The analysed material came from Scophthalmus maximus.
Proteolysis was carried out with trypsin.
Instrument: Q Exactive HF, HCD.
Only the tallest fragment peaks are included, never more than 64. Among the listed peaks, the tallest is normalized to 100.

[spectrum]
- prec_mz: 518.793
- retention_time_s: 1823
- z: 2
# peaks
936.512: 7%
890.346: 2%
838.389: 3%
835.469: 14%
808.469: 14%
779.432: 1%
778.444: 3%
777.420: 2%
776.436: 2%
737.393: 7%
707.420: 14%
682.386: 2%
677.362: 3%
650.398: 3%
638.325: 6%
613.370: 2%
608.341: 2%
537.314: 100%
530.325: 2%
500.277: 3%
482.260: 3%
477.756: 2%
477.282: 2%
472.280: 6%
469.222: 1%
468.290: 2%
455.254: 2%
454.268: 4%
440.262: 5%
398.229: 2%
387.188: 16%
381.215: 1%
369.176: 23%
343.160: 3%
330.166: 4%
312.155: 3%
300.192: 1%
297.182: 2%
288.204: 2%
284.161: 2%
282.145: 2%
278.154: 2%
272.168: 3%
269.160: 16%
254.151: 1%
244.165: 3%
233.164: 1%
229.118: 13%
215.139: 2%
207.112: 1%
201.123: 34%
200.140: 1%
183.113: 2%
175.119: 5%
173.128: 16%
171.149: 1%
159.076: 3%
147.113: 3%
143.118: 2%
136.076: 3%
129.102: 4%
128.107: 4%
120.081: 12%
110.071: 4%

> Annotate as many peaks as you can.
175.119 y1
440.262 y4
537.314 y5
269.160 y5++
650.398 y6
707.420 y7
808.469 y8
229.118 b2
330.166 b3
387.188 b4
500.277 b5
312.155 b3-H2O
369.176 b4-H2O
482.260 b5-H2O
201.123 a2
472.280 a5
159.076 internal-TG
215.139 internal-LT

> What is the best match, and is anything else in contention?
DLTGIPPAPR
Certainty: 99%

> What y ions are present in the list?
y1, y4, y5, y6, y7 and y8.

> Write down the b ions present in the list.
b2, b3, b4 and b5.